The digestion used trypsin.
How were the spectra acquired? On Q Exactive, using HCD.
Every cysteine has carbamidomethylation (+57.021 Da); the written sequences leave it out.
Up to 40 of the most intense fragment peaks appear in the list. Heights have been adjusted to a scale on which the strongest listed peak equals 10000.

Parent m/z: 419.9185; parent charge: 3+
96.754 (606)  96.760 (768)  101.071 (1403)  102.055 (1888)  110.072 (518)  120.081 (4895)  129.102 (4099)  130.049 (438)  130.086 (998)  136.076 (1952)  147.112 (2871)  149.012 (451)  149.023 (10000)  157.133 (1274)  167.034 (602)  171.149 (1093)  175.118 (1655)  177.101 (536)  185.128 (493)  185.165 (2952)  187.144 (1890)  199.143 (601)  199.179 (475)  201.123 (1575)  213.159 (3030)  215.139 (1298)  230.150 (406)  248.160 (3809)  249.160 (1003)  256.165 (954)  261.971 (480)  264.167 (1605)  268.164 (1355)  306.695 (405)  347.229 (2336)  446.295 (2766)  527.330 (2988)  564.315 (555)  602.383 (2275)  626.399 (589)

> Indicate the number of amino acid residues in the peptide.
The peptide has 13 residues.

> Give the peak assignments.
y(1) = 147.112, y(2) = 248.160, y(3) = 347.229, y(4) = 446.295, y(6) = 602.383, b(2) = 185.128, y(1)-H2O = 129.102, y(1)-NH3 = 130.086, y(2)-H2O = 230.150, y(4)-NH3++ = 215.139, y(12)-NH3++ = 564.315, b(3)-H2O = 268.164, a(2) = 157.133, internal GVV = 256.165, imm(E) = 102.055

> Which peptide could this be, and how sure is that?
IATLEGAGVVVTK 99%